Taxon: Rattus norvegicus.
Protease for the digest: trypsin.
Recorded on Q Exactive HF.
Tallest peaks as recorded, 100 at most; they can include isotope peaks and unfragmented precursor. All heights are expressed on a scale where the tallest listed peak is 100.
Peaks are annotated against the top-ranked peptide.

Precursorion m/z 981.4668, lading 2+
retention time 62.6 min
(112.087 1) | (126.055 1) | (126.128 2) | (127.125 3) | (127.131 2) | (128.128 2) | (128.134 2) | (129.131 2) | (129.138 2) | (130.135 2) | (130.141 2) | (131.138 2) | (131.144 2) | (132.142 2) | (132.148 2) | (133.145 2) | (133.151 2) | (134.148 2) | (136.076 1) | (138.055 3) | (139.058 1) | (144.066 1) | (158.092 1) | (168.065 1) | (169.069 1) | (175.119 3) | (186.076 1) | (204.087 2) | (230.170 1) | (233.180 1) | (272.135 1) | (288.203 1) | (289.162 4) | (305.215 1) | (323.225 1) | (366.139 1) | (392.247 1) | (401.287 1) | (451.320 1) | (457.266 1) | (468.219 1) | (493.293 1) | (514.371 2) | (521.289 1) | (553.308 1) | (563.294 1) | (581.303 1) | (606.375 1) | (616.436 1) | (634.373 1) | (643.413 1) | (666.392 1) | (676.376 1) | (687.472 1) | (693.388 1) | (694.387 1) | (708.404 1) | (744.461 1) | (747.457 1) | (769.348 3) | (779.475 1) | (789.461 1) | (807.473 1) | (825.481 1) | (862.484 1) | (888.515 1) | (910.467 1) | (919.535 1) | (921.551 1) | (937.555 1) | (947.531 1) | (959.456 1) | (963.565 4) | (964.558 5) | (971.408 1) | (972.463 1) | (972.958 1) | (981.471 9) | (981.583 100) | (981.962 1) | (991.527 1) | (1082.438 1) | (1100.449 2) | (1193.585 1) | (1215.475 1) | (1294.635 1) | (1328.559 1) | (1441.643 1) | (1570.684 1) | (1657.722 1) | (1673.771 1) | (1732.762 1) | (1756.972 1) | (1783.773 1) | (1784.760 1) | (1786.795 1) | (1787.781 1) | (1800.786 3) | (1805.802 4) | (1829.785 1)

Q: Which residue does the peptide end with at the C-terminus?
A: R, arginine.

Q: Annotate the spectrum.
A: 175.12 y1 +R, 289.16 y2 +N, 769.35 y6, 971.41 y8 +SD, 1100.45 y9 +E, 1215.48 y10 +D, 1328.56 y11 +L, 1441.64 y12 +I, 1570.68 y13 +E, 392.25 b1 +(+304.21)-S, 521.29 b2 +E, 634.37 b3 +I, 747.46 b4 +L, 862.48 b5 +D, 991.53 b6 +E, 1193.59 b8 +SD, 1294.64 b9 +T, 1673.77 b12 +YTD, 158.09 y1-NH3, 272.14 y2-NH3, 1082.44 y9-H2O, 493.29 a2, 606.38 a3, 972.46 p-H2O(2+), 981.47 p(2+), 112.09 imm. R-NH3, 136.08 imm. Y, 305.22 cleaved tag, 126.13 reporter ion, 127.13 reporter ion, 127.13 reporter ion, 128.13 reporter ion, 128.13 reporter ion, 129.13 reporter ion, 129.14 reporter ion, 130.14 reporter ion, 130.14 reporter ion, 131.14 reporter ion, 131.14 reporter ion, 132.14 reporter ion, 132.15 reporter ion, 133.15 reporter ion, 133.15 reporter ion, 134.15 reporter ion, 972.96 p-H2O(2+) iso1

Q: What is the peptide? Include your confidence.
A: (+304.21)-SEILDESDTYTDNR, probability 99%

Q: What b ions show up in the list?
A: b1, b2, b3, b4, b5, b6, b8, b9 and b12.